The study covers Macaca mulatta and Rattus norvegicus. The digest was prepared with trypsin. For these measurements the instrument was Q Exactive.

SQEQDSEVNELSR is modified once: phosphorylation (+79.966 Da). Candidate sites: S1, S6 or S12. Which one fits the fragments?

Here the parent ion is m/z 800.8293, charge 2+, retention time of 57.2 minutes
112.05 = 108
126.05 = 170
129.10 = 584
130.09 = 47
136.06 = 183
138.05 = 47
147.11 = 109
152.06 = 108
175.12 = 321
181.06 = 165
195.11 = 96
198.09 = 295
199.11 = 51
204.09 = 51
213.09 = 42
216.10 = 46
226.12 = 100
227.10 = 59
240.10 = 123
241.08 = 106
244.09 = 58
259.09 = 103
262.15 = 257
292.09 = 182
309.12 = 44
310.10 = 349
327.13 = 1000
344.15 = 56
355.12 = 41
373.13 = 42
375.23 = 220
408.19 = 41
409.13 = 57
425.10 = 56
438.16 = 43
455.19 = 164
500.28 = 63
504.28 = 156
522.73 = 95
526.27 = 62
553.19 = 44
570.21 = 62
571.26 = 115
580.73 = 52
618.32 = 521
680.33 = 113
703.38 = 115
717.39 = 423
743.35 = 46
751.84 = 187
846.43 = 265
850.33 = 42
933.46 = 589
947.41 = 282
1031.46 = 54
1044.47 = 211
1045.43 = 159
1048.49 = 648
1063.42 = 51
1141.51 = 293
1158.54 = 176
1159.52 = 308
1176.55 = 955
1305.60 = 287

The site is S1, and the peptide is written S(+79.97)QEQDSEVNELSR. It is S1, and not S6, that fits y8 at 933.46, y9 at 1048.49 and y10 at 1176.55. It is S1, and not S12, that fits y8 at 933.46, y9 at 1048.49 and y10 at 1176.55.

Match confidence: 99%
Ion assignments: 327.13 (b3-H3PO4) | 1176.55 (y10) | 1048.49 (y9) | 933.46 (y8) | 618.32 (y5) | 717.39 (y6) | 175.12 (y1) | 1159.52 (y10-NH3) | 198.09 (b2-H3PO4) | 1305.60 (y11) | 846.43 (y7) | 262.15 (y2) | 375.23 (y3) | 751.84 (precursor-H3PO4++) | 1158.54 (y10-H2O) | 455.19 (b4-H3PO4) | 504.28 (y4) | 570.21 (b5-H3PO4) | 244.09 (int QD) | 425.10 (b3) | 1031.46 (y9-NH3) | 216.10 (int QD-CO) | 373.13 (int EQD) | 355.12 (int EQD-H2O)